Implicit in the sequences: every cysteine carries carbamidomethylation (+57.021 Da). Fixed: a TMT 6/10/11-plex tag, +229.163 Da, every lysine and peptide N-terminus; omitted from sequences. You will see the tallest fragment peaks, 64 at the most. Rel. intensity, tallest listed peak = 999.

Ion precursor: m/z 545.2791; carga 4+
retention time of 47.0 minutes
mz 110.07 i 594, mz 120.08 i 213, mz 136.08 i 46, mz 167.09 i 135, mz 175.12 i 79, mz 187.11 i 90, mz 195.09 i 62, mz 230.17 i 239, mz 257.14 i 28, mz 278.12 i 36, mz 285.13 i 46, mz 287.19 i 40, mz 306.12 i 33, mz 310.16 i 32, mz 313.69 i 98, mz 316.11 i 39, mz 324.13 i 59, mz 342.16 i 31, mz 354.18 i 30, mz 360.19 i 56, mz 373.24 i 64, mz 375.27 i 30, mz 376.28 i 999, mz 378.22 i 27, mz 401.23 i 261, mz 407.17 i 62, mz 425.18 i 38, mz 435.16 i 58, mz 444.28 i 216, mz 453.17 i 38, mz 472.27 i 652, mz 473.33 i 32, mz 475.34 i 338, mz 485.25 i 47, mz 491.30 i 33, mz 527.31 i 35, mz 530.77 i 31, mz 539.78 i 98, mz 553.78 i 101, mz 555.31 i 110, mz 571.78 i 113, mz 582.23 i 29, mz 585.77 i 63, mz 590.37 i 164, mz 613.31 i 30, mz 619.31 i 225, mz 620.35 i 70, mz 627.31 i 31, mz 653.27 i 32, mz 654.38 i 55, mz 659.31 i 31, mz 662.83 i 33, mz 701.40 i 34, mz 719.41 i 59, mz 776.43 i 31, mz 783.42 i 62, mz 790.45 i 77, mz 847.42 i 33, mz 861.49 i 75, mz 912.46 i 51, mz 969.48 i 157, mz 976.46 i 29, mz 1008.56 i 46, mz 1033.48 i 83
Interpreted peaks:
mz,ion
376.28,y1
475.34,y2
590.37,y3
719.41,y4
790.45,y5
861.49,y6
1008.56,y7
287.19,b1
401.23,b2
472.27,b3
619.31,b4
847.42,b6
976.46,b7
1033.48,b8
585.77,b9++
659.31,b10++
701.40,y4-H2O
555.31,b4-CH4SO
654.38,b5-CH4SO
783.42,b6-CH4SO
912.46,b7-CH4SO
969.48,b8-CH4SO
373.24,a2
444.28,a3
167.09,int(GH-CO)
195.09,int(GH)
257.14,int(HF-CO)
285.13,int(HF)
306.12,int(EGH-H2O)
316.11,int(EEG)
324.13,int(EGH)
342.16,int(GHF)
453.17,int(EEGH)
110.07,Imm-H
120.08,Imm-F
230.17,intact tag
Plausible peptides:
1. GNAM(ox)VEEGHFAAEDVK: 99%
Chemical formula: C88[13C]8H150N22[15N]2O31S | Monoisotopic mass: 2177.0829 Da | Error: +2.0 ppm | Cleavages seen: 14 of 15 | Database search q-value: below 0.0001 | Source protein: Spectrin alpha chain, non-erythrocytic 1 (SPTAN1, Q13813) | Residues: 847-862 | Organism: Homo sapiens | Measured neutral mass: 2177.087 Da | Stretches of unproven order: V5-E6

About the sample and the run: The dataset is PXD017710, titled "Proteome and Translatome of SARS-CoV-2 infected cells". Origin (species): Homo sapiens. Conditions of this sample: run type: fraction series; material: cells; fraction: 2. Proteolysis: trypsin. Acquired on Q Exactive HF with HCD.